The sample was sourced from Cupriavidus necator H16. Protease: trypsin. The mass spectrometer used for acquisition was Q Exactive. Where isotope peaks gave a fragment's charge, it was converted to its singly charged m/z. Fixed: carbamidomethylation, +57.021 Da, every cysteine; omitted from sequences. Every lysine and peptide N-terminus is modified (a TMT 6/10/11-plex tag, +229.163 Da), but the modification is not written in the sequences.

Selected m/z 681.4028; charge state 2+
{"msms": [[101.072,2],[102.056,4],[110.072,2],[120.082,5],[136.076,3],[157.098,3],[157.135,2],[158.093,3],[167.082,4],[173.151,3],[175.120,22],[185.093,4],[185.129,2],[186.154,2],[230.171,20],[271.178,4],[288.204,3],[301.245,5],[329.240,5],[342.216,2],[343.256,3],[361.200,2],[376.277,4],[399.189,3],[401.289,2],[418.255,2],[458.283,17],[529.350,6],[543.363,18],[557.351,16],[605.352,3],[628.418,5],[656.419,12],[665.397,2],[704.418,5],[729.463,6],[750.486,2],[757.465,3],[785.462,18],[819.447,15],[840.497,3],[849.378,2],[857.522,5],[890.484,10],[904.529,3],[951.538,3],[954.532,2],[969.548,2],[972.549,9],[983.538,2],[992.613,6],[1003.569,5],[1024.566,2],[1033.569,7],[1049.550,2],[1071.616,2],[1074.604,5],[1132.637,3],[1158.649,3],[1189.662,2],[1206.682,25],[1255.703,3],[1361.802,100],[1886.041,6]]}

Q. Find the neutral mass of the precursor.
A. 1360.791 Da, the result of (m/z minus 1.00728) times 2.

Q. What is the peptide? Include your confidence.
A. VEFVDALAIR
Estimated confidence: 0.99

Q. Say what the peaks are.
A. 102.056 Imm-E, 120.082 Imm-F, 158.093 y1-NH3, 175.120 y1, 230.171 intact tag, 271.178 y2-NH3, 288.204 y2, 301.245 a1, 329.240 b1, 342.216 y3-NH3, 458.283 b2, 543.363 y5, 605.352 b3, 704.418 b4, 757.465 y7, 819.447 b5, 890.484 b6, 904.529 y8, 1003.569 b7, 1033.569 y9, 1074.604 b8, 1361.802 p

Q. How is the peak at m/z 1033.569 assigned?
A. Ion y9 is the peak at m/z 1033.569: the last 9 residues (EFVDALAIR), charge 1+.